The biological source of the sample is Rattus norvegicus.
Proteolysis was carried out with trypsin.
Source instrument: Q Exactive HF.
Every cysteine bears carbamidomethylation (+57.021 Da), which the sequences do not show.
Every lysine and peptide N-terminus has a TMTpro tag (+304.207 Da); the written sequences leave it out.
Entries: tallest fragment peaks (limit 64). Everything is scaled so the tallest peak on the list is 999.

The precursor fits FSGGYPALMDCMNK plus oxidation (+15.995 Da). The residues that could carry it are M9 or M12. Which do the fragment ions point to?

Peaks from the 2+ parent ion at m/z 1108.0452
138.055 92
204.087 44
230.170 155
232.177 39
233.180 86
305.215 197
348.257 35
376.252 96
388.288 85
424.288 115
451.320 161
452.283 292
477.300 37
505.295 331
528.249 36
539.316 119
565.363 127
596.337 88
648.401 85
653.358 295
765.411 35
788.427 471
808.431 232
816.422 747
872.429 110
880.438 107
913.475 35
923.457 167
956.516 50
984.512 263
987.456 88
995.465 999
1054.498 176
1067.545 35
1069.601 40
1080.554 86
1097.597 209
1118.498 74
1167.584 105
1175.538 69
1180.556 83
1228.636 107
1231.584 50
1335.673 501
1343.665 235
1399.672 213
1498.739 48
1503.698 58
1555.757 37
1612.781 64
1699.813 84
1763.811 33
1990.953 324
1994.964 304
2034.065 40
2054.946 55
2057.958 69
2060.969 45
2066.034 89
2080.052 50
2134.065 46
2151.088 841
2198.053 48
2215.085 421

On the basis of y4 at 872.429, b9 at 1228.636 and b10 at 1343.665, the site that fits is M12, not M9. The site is M12, and the peptide is written FSGGYPALMDCM(+15.99)NK.

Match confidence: confident
Annotated peaks: whole tag at 305.215, a1 at 424.288, y1 at 451.320, b1 at 452.283, internal-PALMD at 528.249, b2 at 539.316, y2 at 565.363, b3 at 596.337, y3-CH4SO at 648.401, b4 at 653.358, a5 at 788.427, y4-CH4SO at 808.431, b5 at 816.422, y4 at 872.429, b6 at 913.475, y5-CH4SO at 923.457, a7 at 956.516, b7 at 984.512, y5 at 987.456, y6-CH4SO at 1054.498, a8 at 1069.601, b8 at 1097.597, y6 at 1118.498, y7-CH4SO at 1167.584, b9 at 1228.636, y7 at 1231.584, y9-CH4SO at 1335.673, b10 at 1343.665, y9 at 1399.672, y10-CH4SO at 1498.739, b11 at 1503.698, y11-CH4SO at 1555.757, y12-CH4SO at 1612.781, y13-CH4SO at 1699.813, y13 at 1763.811, precursor at 2215.085